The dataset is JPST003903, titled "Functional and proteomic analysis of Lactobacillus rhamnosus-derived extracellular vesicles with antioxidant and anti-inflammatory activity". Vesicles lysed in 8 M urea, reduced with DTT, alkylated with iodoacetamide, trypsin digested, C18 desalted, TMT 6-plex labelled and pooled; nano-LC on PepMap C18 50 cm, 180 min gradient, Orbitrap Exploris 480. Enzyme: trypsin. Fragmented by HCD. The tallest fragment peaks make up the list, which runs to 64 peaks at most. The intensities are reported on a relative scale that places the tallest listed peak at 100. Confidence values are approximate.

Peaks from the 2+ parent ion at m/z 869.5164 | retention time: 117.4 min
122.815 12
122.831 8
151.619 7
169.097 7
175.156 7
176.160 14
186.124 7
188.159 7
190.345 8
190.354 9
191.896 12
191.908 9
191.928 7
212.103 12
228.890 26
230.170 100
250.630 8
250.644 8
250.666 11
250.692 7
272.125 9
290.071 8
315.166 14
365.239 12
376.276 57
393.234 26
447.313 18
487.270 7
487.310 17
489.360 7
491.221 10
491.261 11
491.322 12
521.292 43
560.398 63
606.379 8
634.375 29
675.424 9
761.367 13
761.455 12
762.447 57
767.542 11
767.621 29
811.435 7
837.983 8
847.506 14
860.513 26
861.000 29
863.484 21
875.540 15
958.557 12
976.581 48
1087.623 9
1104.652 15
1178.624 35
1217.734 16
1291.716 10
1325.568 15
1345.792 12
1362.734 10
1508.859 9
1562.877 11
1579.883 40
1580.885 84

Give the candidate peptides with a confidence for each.
[TMT6plex]-YQLQTISDLAK[TMT6plex]
Estimated probability: 0.99

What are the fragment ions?
230.170 is cleaved tag; 365.239 is a1; 376.276 is y1; 393.234 is b1; 447.313 is y2; 521.292 is b2; 560.398 is y3; 606.379 is a3; 634.375 is b3; 675.424 is y4; 860.513 is precursor-H2O²⁺; 861.000 is precursor-NH3²⁺; 863.484 is b5; 875.540 is y6; 958.557 is b6-H2O; 1087.623 is y8-NH3; 1104.652 is y8; 1178.624 is b8; 1217.734 is y9; 1291.716 is b9; 1345.792 is y10

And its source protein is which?
Glycine/betaine ABC transporter permease (BWR10_12765, A0AAX0JYM7), residues 355 to 365; the same sequence is also encoded elsewhere (other genes: 3).

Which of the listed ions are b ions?
b1, b2, b3, b5, b8 and b9.

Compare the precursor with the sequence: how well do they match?
Computed m/z 869.5112, giving +6.0 ppm error.